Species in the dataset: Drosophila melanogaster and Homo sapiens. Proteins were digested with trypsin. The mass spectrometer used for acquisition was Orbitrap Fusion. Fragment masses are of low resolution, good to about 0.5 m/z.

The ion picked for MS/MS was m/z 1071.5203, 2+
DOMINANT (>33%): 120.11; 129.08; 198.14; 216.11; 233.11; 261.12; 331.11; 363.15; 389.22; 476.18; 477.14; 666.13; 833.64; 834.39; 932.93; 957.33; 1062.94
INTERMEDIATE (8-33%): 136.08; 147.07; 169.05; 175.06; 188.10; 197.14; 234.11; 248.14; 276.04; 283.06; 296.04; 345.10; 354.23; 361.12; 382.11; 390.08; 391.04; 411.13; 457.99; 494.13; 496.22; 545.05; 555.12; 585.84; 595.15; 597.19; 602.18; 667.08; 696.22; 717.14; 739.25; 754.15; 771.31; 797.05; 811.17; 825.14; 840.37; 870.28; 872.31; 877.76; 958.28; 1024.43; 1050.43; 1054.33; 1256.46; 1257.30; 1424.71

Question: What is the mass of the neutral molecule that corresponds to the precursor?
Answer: 2141.026 Da, from (m/z − 1.00728) × 2.

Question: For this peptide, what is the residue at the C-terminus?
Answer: Lysine, written K.

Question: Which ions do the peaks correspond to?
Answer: 1062.94 prec-H2O 2+ | 233.11 a2 | 834.39 y16 2+ | 389.22 b3 | 261.12 b2 | 476.18 b4 | 957.33 y9 | 363.15 y3 | 120.11 immonium F | 129.08 y1-H2O | 147.07 y1 | 877.76 y17 2+ | 870.28 y8 | 1256.46 y12 | 595.15 y5 | 345.10 y3-H2O | 248.14 y2 | 958.28 y9 13C | 1257.30 y12 13C | 696.22 y6 | 494.13 y4 | 361.12 a3 | 771.31 b7

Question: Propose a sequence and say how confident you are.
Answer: LFQSPVVDGELSSSTTMDTK
Estimated probability: 0.99
Alternative assignments: n/a

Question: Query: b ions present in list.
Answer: b2, b3, b4 and b7.

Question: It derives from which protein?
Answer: YEATS domain-containing protein 4 (Gas41, Q9VM63, Drosophila melanogaster), residues 116 to 135.

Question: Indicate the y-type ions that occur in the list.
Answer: y1, y2, y3, y4, y5, y6, y8, y9, y12, y16 and y17.